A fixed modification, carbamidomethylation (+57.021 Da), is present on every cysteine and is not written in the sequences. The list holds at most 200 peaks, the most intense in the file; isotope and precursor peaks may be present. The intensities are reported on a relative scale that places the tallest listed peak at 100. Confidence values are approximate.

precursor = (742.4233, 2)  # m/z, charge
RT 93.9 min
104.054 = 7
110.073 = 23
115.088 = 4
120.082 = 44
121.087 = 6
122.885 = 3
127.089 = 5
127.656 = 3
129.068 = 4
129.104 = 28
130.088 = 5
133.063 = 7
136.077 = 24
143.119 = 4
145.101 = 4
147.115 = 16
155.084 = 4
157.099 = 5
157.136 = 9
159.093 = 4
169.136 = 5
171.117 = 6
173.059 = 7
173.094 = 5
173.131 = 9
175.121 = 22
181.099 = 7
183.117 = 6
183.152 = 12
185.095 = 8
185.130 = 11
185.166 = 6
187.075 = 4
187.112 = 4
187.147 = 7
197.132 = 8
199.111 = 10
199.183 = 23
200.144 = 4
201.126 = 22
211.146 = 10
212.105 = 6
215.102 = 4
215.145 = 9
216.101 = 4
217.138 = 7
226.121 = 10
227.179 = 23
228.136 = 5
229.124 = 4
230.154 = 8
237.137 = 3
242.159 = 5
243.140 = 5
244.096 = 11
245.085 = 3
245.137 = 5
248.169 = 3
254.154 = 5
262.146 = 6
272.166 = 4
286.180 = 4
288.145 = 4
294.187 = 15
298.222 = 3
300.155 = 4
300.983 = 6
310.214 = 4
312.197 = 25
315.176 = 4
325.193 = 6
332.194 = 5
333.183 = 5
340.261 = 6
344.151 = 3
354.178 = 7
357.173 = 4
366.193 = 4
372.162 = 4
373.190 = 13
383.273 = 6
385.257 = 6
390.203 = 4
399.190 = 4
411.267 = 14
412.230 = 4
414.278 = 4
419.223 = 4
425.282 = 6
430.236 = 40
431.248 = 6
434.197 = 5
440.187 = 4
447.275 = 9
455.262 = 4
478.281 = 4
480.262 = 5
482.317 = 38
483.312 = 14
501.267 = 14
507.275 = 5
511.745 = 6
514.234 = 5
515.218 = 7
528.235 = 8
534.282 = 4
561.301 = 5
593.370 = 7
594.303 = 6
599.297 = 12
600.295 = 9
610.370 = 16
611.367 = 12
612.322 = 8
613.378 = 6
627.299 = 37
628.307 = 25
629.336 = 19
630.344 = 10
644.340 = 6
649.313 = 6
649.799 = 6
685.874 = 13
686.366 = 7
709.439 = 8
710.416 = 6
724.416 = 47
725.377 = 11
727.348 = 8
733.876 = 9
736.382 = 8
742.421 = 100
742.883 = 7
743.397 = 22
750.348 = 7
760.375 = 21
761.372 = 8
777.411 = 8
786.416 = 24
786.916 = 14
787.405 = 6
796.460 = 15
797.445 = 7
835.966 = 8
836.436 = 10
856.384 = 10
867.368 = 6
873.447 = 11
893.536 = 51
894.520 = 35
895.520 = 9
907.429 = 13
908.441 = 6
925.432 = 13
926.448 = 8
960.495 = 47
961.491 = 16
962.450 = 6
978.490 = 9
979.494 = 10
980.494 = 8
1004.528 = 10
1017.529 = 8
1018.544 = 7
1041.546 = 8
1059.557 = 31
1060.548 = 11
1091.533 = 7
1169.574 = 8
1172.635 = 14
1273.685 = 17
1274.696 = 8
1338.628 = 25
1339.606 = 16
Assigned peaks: y1 (147.115), y2 (262.146), y3 (333.183), y4 (430.236), y5 (501.267), y6 (629.336), y7 (760.375), y8 (873.447), y9 (960.495), y10 (1059.557), y11 (1172.635), y12 (1273.685), y13++ (685.874), b2 (211.146), b3 (312.197), b4 (425.282), y1-H2O (129.104), y1-NH3 (130.088), y3-H2O (315.176), y4-H2O (412.230), y10-H2O (1041.546), b3-H2O (294.187), b6-H2O (593.370), a2 (183.152), precursor++ (742.421), internal-PTLV (411.267), immonium M (104.054), y6 M+1 (630.344), y7 M+1 (761.372), y9 M+1 (961.491), y12 M+1 (1274.696)
Best candidate: IPTLVSIMQAPADK (prob. 99%)
Modified residues: none; Molecular formula: C66H114N16O20S; Error: +13.8 ppm; Explained intensity: 29%; Cleavages seen: 13 of 13; From protein: Importin-9 (IPO9, Q96P70); Residues: 648-661; Peptide ends: one end was not made by the enzyme; Order not shown by the fragments: none

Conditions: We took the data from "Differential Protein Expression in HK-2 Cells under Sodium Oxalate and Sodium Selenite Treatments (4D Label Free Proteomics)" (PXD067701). organism=Homo sapiens. Sample details: strain: HK-2; material: cells; treatment: sodium oxalate. Protein cleavage by trypsin. Recorded with HCD fragmentation (instrument: Q Exactive).